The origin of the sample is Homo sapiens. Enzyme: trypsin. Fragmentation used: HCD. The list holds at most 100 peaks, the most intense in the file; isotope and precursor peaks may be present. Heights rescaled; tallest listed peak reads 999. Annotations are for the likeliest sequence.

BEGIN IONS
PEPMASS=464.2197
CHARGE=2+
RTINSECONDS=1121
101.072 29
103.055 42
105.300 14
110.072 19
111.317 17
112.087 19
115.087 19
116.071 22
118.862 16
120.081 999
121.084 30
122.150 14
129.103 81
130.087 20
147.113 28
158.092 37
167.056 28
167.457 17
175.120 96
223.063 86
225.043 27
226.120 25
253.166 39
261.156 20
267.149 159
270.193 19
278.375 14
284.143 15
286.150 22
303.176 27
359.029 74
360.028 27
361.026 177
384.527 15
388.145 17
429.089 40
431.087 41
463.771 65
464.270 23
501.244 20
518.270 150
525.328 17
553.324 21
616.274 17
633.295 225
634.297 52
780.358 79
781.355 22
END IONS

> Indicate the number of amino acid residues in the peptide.
8 residues long.

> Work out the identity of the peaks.
175.120 -> y1 | 303.176 -> y3 | 518.270 -> y5 | 633.295 -> y6 | 780.358 -> y7 | 158.092 -> y1-17 | 286.150 -> y3-17 | 501.244 -> y5-17 | 616.274 -> y6-17 | 267.149 -> a2 | 388.145 -> internal-DSQG | 101.072 -> immonium Q | 112.087 -> immonium R-17 | 120.081 -> immonium F | 121.084 -> immonium F 13C | 634.297 -> y6 13C | 781.355 -> y7 13C

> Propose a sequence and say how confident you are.
FFDSQGAR
How sure: confident

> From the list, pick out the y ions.
y1, y3, y5, y6 and y7.

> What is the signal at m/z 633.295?
The ion observed at m/z 633.295 is y6. It represents the last 6 residues (DSQGAR), charge 1+.